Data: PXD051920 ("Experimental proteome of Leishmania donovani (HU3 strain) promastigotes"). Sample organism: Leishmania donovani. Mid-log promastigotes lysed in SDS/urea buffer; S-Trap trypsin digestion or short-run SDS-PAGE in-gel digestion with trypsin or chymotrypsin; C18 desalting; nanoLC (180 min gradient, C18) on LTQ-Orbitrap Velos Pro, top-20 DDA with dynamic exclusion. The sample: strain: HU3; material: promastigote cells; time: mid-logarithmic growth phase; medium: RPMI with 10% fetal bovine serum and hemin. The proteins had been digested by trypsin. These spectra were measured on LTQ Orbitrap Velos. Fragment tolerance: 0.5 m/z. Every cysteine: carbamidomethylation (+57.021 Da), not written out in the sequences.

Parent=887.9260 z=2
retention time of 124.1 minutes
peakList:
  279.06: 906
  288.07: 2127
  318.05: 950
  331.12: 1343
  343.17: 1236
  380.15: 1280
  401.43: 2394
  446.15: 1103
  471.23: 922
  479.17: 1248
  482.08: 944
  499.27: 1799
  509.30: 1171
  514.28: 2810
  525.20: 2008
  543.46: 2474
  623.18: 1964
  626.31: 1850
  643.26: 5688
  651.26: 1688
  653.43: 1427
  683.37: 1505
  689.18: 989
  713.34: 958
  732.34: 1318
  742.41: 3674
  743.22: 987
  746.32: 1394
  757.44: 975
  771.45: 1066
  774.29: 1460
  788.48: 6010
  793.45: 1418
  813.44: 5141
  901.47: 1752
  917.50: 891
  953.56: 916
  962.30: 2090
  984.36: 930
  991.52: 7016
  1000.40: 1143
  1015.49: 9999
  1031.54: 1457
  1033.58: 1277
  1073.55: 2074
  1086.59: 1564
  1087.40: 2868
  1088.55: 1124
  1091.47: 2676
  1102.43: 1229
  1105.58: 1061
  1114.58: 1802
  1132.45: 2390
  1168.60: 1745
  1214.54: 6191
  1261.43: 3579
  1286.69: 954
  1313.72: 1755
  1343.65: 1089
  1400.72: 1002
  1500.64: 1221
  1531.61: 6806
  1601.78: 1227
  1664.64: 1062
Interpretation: DGSDSVQAMAAVEGNVPK (99%)
Formula: C72H119N21O29S; Mass error: +9.6 ppm; Explained intensity: 43%; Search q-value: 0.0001; Neutral mass: 1773.837 Da; Residues the ladder does not order: D1-D4, M9-A10, G14-N15, P17-K18
Matched peaks: 343.17 is y3, 514.28 is y5, 626.31 is y6-NH3, 643.26 is y6, 689.18 is b7, 732.34 is a8, 742.41 is y7, 813.44 is y8, 962.30 is b10, 1015.49 is y10, 1086.59 is y11, 1132.45 is b12, 1214.54 is y12, 1261.43 is b13, 1313.72 is y13, 1400.72 is y14, 1531.61 is b16